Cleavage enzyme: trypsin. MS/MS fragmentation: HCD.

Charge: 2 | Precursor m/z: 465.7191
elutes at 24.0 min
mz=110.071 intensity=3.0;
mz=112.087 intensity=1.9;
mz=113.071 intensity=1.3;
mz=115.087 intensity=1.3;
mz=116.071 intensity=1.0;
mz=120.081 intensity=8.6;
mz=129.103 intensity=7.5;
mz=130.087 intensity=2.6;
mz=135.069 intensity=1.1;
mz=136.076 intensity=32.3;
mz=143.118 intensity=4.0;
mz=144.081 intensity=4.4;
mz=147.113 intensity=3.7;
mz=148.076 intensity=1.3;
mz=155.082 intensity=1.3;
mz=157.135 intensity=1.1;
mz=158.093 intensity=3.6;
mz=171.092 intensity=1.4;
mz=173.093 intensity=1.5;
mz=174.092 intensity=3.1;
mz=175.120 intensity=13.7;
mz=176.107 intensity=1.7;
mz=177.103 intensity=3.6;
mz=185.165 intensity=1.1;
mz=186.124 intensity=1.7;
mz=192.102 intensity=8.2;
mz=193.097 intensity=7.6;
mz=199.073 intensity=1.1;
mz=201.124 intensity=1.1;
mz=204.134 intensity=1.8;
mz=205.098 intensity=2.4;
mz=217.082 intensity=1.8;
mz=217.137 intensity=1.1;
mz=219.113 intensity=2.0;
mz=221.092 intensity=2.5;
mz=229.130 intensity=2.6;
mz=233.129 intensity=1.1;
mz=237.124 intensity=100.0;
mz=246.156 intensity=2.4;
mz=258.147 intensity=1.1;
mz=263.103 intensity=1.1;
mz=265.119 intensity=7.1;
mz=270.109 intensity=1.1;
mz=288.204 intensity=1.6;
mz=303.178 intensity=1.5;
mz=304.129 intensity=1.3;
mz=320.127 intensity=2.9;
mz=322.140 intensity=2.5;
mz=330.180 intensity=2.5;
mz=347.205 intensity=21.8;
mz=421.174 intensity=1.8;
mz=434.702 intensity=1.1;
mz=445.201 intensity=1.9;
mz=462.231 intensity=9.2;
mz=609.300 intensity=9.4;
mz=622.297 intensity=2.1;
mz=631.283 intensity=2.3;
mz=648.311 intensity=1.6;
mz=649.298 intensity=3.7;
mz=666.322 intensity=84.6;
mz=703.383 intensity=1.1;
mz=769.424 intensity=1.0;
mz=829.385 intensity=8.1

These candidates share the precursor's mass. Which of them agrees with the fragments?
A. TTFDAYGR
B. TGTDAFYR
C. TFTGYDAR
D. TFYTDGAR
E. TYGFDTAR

Option E: TYGFDTAR. A count of matched b and y ions gives 2 for A, 2 for B, 3 for C, 4 for D and 9 for E.

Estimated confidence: 0.99
Fragment ions: immonium R-NH3 (112.087) | immonium F (120.081) | immonium Y (136.076) | int TA-H2O (155.082) | y1-NH3 (158.093) | int TA (173.093) | y1 (175.120) | int GF-CO (177.103) | int YG-CO (193.097) | int DT-H2O (199.073) | int GF (205.098) | int DT (217.082) | int YG (221.092) | y2-NH3 (229.130) | a2 (237.124) | y2 (246.156) | int FD (263.103) | b2 (265.119) | b3-H2O (304.129) | int GFD (320.127) | b3 (322.140) | y3-NH3 (330.180) | y3 (347.205) | int GFDT (421.174) | y4-NH3 (445.201) | y4 (462.231) | y5 (609.300) | y6-H2O (648.311) | y6-NH3 (649.298) | y6 (666.322) | y7 (829.385)